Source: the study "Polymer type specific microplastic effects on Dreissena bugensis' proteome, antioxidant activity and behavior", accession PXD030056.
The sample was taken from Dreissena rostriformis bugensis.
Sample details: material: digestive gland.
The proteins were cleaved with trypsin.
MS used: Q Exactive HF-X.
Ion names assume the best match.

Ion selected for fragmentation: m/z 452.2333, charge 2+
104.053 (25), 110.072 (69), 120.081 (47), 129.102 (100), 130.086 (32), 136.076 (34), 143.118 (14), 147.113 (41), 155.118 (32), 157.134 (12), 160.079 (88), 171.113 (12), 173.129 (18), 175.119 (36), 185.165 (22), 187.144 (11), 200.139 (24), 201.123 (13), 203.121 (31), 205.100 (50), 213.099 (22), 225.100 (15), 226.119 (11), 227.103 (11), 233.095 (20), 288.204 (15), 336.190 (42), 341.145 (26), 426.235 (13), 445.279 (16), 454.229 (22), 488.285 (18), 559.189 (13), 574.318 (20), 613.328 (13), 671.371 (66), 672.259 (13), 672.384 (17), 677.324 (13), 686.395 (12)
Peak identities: 104.053 Imm-M; 129.102 y1-H2O; 130.086 y1-NH3; 147.113 y1; 200.139 y2-H2O; 201.123 y2-NH3; 205.100 a2; 233.095 b2; 336.190 y6^2; 341.145 internal PEN; 445.279 y4; 454.229 internal PENL; 574.318 y5; 671.371 y6
Interpretation: MTPENLAK [confident]
Molecular formula: C38H66N10O13S
Theoretical neutral mass: 902.4532 Da
Share of listed intensity explained: 45%
Cleavages seen: 4 of 7
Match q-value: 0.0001
Protein match: DNA topoisomerase 2 (DPMN_188826, A0A9D4IBP9)
Residues: 1010-1017
Precursor neutral mass: 902.452 Da
Order not shown by the fragments: M1-T2, N5-A7